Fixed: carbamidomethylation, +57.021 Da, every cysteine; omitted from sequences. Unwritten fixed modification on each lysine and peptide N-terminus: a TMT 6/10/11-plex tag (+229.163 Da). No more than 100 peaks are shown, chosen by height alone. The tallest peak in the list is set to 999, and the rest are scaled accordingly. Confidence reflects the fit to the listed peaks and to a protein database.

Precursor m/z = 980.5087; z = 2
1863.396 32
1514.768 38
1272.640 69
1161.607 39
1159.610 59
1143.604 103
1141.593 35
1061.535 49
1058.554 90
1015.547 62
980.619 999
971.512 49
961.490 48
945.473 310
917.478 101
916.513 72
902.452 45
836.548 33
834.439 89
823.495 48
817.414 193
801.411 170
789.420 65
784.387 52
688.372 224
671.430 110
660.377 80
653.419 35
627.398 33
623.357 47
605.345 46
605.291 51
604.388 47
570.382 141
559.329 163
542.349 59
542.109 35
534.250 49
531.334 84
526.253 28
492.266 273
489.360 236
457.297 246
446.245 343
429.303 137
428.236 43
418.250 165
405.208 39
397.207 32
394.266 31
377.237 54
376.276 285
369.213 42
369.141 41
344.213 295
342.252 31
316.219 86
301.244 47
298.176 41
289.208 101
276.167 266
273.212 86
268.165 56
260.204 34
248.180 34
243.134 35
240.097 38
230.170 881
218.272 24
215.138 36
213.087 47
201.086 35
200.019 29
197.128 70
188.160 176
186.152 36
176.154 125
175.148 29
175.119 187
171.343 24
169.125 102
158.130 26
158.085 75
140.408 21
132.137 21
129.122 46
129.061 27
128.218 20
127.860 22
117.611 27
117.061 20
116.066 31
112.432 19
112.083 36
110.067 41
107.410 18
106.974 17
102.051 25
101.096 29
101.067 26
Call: SELEEQLTPVAEETR (99%)
Modifications: only the fixed ones
Molecular formula: C80[13C]4H139N20[15N]O32
Calculated monoisotopic mass: 1959.0000 Da
Bonds covered: 12 of 14
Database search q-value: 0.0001
Protein's organism: Homo sapiens
Residues the ladder does not order: S1-E2, P9-V10
Identified fragments:
- 175.119: y1
- 230.170: tag ion
- 268.165: PVA internal
- 276.167: y2
- 289.208: a1
- 298.176: TPV internal
- 369.213: TPVA internal
- 397.207: PVAE internal
- 405.208: y3
- 418.250: a2
- 428.236: b2-H2O
- 446.245: b2
- 526.253: PVAEE internal
- 531.334: a3
- 534.250: y4
- 559.329: b3
- 605.291: y5
- 660.377: a4
- 688.372: b4
- 784.387: y7-NH3
- 789.420: a5
- 801.411: y7
- 817.414: b5
- 902.452: y8
- 917.478: a6
- 945.473: b6
- 971.512: precursor-H2O++
- 1015.547: y9
- 1058.554: b7
- 1141.593: b8-H2O
- 1143.604: y10
- 1159.610: b8
- 1272.640: y11
- 1514.768: y13

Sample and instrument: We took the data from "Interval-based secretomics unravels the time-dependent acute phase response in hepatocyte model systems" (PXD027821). The sample is from Homo sapiens. Sample details: material: secretome (cell culture supernatant). enzyme=trypsin. What were the spectra measured on? Q Exactive.